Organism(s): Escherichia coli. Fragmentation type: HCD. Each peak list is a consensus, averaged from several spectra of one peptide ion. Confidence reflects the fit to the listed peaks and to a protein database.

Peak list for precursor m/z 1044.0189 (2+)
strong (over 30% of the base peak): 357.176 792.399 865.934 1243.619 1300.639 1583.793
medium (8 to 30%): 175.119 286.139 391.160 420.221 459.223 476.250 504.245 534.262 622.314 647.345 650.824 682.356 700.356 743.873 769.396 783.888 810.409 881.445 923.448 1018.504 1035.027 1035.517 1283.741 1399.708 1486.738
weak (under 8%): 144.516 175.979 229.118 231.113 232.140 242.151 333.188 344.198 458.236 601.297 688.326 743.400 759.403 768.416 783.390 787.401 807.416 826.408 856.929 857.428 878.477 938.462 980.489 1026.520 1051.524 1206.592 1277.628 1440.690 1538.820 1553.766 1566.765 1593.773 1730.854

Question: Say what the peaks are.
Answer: 175.119 = y1, 232.140 = y2, 333.188 = y3, 420.221 = y4, 534.262 = y5, 647.345 = y6, 810.409 = y7, 881.445 = y8, 1018.504 = y9, 1243.619 = y11, 622.314 = y11^2+, 1300.639 = y12, 650.824 = y12^2+, 1399.708 = y13, 700.356 = y13^2+, 1486.738 = y14, 743.873 = y14^2+, 1583.793 = y15, 792.399 = y15^2+, 1730.854 = y16, 865.934 = y16^2+, 923.448 = y17^2+, 242.151 = b3, 357.176 = b4, 504.245 = b5, 601.297 = b6, 688.326 = b7, 787.401 = b8, 1206.592 = b12, 1277.628 = b13, 1440.690 = b14, 1553.766 = b15, 1566.765 = y15-17, 783.390 = y15-18^2+, 783.888 = y15-17^2+, 856.929 = y16-18^2+, 857.428 = y16-17^2+, 826.408 = b9-18, 1051.524 = b11-18, 476.250 = a5, 759.403 = a8, 229.118 = internal-LD, 286.139 = internal-GLD

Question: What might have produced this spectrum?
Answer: AGLDFPSVGPQHAYLNSTGR
ID confidence: 0.99
Runners-up: nothing close

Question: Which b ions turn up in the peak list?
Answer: b3, b4, b5, b6, b7, b8, b12, b13, b14 and b15.